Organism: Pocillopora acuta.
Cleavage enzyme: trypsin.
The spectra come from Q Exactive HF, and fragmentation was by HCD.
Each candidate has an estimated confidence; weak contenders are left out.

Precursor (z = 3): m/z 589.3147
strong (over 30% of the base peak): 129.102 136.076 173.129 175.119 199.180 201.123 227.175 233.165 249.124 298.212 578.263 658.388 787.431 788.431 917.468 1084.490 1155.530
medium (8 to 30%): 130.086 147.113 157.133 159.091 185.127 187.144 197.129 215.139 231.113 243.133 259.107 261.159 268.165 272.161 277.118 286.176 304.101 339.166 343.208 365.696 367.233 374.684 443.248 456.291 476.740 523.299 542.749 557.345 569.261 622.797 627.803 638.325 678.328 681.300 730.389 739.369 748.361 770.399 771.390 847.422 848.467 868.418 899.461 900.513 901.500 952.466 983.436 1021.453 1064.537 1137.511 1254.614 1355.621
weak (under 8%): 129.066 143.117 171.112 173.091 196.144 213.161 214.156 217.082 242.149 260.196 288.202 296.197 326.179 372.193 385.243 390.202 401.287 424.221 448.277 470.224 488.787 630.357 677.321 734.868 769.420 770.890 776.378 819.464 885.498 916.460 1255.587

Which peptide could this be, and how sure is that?
LLAITVATDETDGYKR
Match confidence: near certain
Close rivals: none in contention

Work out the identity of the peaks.
Y immonium (136.076) | y1 (175.119) | a2 (199.180) | b2 (227.175) | AIT-18 internal (268.165) | TVA internal (272.161) | AIT internal (286.176) | b3 (298.212) | AITV internal (385.243) | y4 (523.299) | y9(2+) (542.749) | y10-18(2+) (569.261) | y10(2+) (578.263) | y11(2+) (627.803) | y5 (638.325) | y12(2+) (678.328) | y13(2+) (734.868) | y6 (739.369) | y7 (868.418) | y8 (983.436) | y9 (1084.490) | y10-18 (1137.511) | y10 (1155.530)

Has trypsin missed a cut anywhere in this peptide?
The peptide has 1, after K15.